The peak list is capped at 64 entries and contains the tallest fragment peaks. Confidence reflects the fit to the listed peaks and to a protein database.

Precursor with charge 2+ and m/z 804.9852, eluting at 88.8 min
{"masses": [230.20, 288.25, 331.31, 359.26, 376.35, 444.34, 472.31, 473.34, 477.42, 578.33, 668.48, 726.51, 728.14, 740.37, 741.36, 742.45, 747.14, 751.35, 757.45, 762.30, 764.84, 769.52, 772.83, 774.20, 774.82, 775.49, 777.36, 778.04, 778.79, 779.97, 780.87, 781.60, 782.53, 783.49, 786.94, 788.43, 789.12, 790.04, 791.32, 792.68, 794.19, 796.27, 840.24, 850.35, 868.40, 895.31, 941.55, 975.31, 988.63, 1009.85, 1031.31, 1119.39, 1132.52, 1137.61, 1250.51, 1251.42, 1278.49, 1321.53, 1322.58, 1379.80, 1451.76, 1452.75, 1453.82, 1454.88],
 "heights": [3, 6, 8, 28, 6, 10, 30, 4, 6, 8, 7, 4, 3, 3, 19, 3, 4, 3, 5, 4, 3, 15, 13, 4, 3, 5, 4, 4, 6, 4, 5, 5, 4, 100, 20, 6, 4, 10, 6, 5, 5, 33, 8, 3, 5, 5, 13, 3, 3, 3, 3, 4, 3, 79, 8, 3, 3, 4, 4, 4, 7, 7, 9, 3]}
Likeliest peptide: [TMT6plex]-EIPVTVYTTK[TMT6plex]
Estimated confidence: confident, 99%
PTMs: a TMT 6/10/11-plex tag on the N-terminus and a TMT 6/10/11-plex tag on K10 | Chemical formula: C69[13C]8H127N13[15N]2O21 | Theoretical neutral mass: 1607.9540 Da | From protein: Periostin (POSTN, Q15063) | Location: 663-672 | Precursor neutral mass: 1607.956 Da | Residues whose order the peaks leave open: P3-V4
Marked peaks: 376.35 y1 | 477.42 y2 | 578.33 y3 | 741.36 y4 | 840.24 y5 | 941.55 y6 | 1137.61 y8 | 1250.51 y9 | 359.26 b1 | 472.31 b2 | 668.48 b4 | 769.52 b5 | 868.40 b6 | 1132.52 b8 | 751.35 b5-H2O | 331.31 a1 | 444.34 a2 | 796.27 precursor-H2O^2+ | 473.34 b2 isotope | 742.45 y4 isotope | 1251.42 y9 isotope

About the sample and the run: Sample organism: Homo sapiens. Recorded for this sample: run type: fraction series; material: hiPSC-derived pancreatic endocrine cells and adult pancreatic islets (mixed in TMT pool); extract: basic pH reversed-phase peptide fraction. Peptides were generated by digestion with trypsin. Spectra were recorded on Orbitrap Fusion using CID fragmentation. Fragments were measured at unit resolution, so match them within 0.5 m/z.